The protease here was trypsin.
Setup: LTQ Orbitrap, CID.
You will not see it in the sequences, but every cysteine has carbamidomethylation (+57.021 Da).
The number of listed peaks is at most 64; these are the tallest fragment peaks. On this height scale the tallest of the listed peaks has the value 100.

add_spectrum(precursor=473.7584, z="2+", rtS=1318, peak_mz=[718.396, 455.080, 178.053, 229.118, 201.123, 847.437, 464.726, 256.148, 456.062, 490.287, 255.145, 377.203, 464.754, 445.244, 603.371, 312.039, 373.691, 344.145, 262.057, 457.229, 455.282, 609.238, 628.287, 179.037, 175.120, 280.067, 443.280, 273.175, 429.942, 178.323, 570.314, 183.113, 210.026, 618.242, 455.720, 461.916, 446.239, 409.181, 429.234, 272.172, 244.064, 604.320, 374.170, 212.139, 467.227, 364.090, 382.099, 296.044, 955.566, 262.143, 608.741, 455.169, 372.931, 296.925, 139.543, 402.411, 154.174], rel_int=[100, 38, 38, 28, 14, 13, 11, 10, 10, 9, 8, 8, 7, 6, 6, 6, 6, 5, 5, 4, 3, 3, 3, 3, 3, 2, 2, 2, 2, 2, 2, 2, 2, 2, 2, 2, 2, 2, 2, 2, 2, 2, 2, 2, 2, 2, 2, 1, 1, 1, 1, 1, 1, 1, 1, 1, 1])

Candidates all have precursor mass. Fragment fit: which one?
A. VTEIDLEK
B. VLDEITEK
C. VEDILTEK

C fits best. Matches (b and y ions) = 2 for A, 5 for B and 9 for C.

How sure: almost certain, 99%
Assigned peaks: 201.12: a2, 229.12: b2, 344.15: b3, 377.20: y3, 429.23: a4, 457.23: b4, 464.75: p-H2O 2+, 490.29: y4, 570.31: b5, 603.37: y5, 718.40: y6, 847.44: y7